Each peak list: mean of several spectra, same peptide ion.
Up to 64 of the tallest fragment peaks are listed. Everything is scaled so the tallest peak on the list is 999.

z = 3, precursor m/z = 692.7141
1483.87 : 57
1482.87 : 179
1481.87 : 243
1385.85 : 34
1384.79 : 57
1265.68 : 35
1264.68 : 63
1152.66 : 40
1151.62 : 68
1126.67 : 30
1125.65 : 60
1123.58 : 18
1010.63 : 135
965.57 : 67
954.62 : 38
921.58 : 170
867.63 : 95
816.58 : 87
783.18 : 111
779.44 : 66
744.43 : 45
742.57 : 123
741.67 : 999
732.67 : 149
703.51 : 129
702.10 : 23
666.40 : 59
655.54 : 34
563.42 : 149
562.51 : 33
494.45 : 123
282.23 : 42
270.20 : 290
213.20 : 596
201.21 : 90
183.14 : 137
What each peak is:
mz,ion
703.51,y5
816.58,y6 +L
1010.63,y8 +GH
1125.65,y9 +D
563.42,y9++
1384.79,y12 +GTT
1481.87,y13 +P
741.67,y13++
213.20,b2 +VI
494.45,b5 +LPA
1123.58,b12
562.51,b12++
965.57,b18++
201.21,y2-NH3
655.54,y11-H2O++
732.67,y13-H2O++
783.18,y14-H2O++
1126.67,y9 iso1
1385.85,y12 iso1
1482.87,y13 iso1
Likeliest peptide: VILPATPGTTDGHLWWLAK (99%)
PTMs: none
Bond coverage: 10 of 18
Residues whose order the peaks leave open: V1-I2, L3-A5, G8-T10, W15-A18

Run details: Organism of origin: Zea mays. Method used for fragmentation: HCD. The fragment scans are low resolution (about ±0.5 m/z).